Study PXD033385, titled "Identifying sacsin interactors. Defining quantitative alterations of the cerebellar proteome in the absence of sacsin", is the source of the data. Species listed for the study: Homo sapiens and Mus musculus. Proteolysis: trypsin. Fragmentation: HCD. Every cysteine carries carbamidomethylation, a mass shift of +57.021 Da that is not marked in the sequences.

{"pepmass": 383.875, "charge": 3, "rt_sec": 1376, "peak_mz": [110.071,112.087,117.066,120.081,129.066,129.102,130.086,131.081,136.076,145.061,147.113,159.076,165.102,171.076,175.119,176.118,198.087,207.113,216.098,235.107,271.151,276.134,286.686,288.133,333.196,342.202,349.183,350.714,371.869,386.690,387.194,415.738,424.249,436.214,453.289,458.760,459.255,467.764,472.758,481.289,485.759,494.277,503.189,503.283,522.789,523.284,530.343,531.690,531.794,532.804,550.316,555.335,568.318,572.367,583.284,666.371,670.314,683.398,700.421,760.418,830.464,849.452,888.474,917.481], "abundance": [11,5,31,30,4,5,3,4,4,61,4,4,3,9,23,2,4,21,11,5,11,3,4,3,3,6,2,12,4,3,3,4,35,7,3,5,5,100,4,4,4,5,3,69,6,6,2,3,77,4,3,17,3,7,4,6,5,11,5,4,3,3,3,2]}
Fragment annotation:
- 175.12: y1 +R
- 572.37: y5
- 286.69: y5 2+
- 700.42: y6 +Q
- 350.71: y6 2+
- 424.25: y7 2+ +F
- 467.76: y8 2+ +S
- 503.28: y9 2+ +A
- 531.79: y10 2+ +G
- 145.06: b2 +SG
- 216.10: b3 +A
- 555.34: y5-NH3
- 683.40: y6-NH3
- 342.20: y6-NH3 2+
- 830.46: y7-NH3
- 415.74: y7-NH3 2+
- 458.76: y8-H2O 2+
- 459.26: y8-NH3 2+
- 494.28: y9-H2O 2+
- 522.79: y10-H2O 2+
- 523.28: y10-NH3 2+
- 198.09: b3-H2O
- 117.07: a2
- 129.07: int. GA
- 131.08: int. AS-CO
- 159.08: int. AS
- 207.11: int. SF-CO
- 235.11: int. SF
- 276.13: int. FQ
- 112.09: imm R-NH3
- 120.08: imm F
Interpretation: SGASFQGALRR
Estimated confidence: 0.99
Modified residues: none | Calculated monoisotopic mass: 1148.6051 Da | Explained intensity: 81% | Bonds covered: 7 of 10 | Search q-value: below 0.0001 | Observed mass: 1148.603 Da | Residues whose order the peaks leave open: G7-R10